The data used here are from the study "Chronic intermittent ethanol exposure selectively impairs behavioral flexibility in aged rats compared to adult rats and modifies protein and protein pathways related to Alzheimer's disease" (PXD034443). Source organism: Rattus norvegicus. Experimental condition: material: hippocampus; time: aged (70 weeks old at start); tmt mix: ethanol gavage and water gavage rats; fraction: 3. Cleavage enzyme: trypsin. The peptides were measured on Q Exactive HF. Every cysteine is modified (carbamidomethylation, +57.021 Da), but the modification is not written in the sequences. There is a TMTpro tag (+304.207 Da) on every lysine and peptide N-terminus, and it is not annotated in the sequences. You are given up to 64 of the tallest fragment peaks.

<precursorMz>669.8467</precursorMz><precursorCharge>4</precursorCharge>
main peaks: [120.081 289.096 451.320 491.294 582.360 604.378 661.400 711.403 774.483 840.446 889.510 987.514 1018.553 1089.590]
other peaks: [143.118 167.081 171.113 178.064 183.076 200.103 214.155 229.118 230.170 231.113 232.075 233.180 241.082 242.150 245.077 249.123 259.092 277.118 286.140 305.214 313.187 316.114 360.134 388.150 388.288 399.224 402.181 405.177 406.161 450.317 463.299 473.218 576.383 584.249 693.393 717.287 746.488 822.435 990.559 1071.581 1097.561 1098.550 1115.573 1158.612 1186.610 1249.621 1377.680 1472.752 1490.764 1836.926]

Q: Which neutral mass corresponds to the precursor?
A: 2675.358 Da, from (m/z − 1.00728) × 4.

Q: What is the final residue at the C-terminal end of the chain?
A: K (lysine).

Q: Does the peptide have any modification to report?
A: None to report.

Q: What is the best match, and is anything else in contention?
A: WLGLDEACQLAQFEEMK - 99%

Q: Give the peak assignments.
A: 120.081 -> imm(F) | 143.118 -> internal LG-CO | 171.113 -> internal LG | 200.103 -> internal AQ | 214.155 -> internal QL-CO | 229.118 -> internal LD | 232.075 -> internal AC | 241.082 -> internal EE-H2O | 242.150 -> internal QL | 245.077 -> internal DE | 249.123 -> internal FE-CO | 259.092 -> internal EE | 277.118 -> internal FE | 286.140 -> internal GLD | 289.096 -> internal CQ | 305.214 -> tag ion | 313.187 -> internal QLA | 316.114 -> internal DEA | 360.134 -> internal ACQ | 388.150 -> internal FEE-H2O | 399.224 -> internal LGLD | 402.181 -> internal CQL | 405.177 -> internal QFE | 406.161 -> internal FEE | 451.320 -> y1 | 463.299 -> a1 | 473.218 -> internal ACQL | 491.294 -> b1 | 576.383 -> a2 | 582.360 -> y2 | 604.378 -> b2 | 661.400 -> b3 | 693.393 -> y3-H2O | 711.403 -> y3 | 746.488 -> a4 | 774.483 -> b4 | 822.435 -> y4-H2O | 840.446 -> y4 | 889.510 -> b5 | 987.514 -> y5 | 990.559 -> a6 | 1018.553 -> b6 | 1071.581 -> b7-H2O | 1089.590 -> b7 | 1097.561 -> y6-H2O | 1098.550 -> y6-NH3 | 1115.573 -> y6 | 1186.610 -> y7 | 1249.621 -> b8 | 1377.680 -> b9 | 1472.752 -> b10-H2O | 1490.764 -> b10 | 1836.926 -> b13

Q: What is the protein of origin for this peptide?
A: Bis(5'-nucleosyl)-tetraphosphatase [asymmetrical] (Nudt2, Q6PEC0), residues 116 to 132.

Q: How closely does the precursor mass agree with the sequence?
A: -0.3 ppm, based on a calculated m/z of 669.8469.

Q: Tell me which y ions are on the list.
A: y1, y2, y3, y4, y5, y6 and y7.